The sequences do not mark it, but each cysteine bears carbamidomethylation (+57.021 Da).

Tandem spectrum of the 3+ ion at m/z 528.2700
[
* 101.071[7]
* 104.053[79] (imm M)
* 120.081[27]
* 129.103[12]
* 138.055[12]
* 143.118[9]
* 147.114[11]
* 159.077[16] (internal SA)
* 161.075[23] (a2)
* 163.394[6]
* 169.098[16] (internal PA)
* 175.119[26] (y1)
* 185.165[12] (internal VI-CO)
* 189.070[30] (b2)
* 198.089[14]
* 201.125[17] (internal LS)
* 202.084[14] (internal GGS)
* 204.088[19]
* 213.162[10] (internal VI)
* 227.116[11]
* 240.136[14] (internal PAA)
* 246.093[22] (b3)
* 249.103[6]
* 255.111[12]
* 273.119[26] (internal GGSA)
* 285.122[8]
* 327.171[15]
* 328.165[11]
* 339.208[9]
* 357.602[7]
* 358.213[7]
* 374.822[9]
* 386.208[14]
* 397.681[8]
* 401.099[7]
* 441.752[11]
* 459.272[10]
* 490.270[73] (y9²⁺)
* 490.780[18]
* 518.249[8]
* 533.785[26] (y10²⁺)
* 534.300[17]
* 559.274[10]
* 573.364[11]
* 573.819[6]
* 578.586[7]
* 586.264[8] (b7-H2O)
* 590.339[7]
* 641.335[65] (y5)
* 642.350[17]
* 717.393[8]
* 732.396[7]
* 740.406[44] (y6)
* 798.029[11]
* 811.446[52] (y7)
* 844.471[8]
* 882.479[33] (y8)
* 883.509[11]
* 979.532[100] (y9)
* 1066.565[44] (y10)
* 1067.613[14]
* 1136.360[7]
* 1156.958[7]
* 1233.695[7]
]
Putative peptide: MGGSALSPAAVISHER [99%]
Calculated mass: 1581.7933 Da; Bond coverage: 9 of 15; Protein match: Thyroglobulin (TG, P01266); Species: Homo sapiens; Order taken from the database: M1-G2, S4-L6, I12-E15

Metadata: In terms of species, the sample is from Homo sapiens. The technique used to fragment the peptides was HCD.